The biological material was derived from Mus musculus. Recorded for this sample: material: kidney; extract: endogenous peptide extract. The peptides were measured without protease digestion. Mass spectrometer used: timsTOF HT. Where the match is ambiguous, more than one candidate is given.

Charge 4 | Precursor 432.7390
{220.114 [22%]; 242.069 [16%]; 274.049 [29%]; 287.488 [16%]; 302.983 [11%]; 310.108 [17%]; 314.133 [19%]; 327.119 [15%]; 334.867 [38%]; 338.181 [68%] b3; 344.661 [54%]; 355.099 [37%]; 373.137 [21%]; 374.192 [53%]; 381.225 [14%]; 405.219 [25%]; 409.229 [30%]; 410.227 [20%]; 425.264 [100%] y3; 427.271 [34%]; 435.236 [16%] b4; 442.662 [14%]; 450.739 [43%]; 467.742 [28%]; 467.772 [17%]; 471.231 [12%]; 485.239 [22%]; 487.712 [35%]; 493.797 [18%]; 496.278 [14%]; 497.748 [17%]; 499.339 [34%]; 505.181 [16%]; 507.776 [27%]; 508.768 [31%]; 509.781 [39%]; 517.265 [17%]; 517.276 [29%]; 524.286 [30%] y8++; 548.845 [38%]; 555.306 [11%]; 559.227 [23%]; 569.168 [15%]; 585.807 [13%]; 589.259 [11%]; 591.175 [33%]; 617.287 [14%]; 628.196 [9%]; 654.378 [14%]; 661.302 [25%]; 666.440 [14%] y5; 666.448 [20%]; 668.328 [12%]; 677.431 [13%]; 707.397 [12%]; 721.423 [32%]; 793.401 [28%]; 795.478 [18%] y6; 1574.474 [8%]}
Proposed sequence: HLSPFVDHEKIHRL
Estimated probability: 90%
Other possibilities: none
PTMs: none | Formula: C79H122N24O20 | Theoretical neutral mass: 1726.9267 Da | Backbone bonds with an ion: 6 of 13 | From protein: Isopentenyl-diphosphate Delta-isomerase 1 (Idi1, P58044) | Residues: 214-227 | Order not fixed by the main ion series: H1-S3, F5-V6, D7-H8, K10-I11, H12-L14